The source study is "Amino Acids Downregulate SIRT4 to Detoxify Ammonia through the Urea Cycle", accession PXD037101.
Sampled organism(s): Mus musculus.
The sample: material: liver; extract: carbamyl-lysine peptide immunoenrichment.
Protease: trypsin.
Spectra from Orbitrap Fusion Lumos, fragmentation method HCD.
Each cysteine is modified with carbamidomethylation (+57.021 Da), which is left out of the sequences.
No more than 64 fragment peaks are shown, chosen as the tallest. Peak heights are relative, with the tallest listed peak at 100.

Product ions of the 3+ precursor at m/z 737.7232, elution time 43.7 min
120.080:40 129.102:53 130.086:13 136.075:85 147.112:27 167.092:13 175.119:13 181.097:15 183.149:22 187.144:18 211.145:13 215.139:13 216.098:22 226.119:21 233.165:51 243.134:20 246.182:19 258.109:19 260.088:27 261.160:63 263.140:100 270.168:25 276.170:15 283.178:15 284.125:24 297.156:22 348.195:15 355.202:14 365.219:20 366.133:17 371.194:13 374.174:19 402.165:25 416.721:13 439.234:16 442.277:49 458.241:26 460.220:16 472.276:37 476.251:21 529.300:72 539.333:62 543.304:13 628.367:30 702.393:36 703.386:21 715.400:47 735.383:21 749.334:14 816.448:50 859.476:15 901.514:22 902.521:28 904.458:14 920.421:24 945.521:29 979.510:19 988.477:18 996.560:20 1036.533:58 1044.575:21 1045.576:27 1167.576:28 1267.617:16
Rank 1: FKYPQAPIVMGYTSVGPEVK
Confidence in the match: 0.99
Chemical formula: C104H159N23O28S; Calculated mass: 2210.1446 Da; Error: +1.4 ppm; Observed mass: 2210.148 Da; Stretches of unproven order: F1-K2, P4-A6, P17-E18
Fragment ions: {"F immonium": 120.08, "y1-H2O": 129.10, "y1-NH3": 130.09, "Y immonium": 136.08, "y1": 147.11, "y2": 246.18, "b2": 276.17, "internal GPE": 284.13, "internal PQA": 297.16, "b7 2+": 416.72, "b3": 439.23, "internal YPQA": 460.22, "y4": 472.28, "y5": 529.30, "y6": 628.37, "y7": 715.40, "b6": 735.38, "y8": 816.45, "b8": 945.52, "y9": 979.51, "y10": 1036.53, "y11": 1167.58}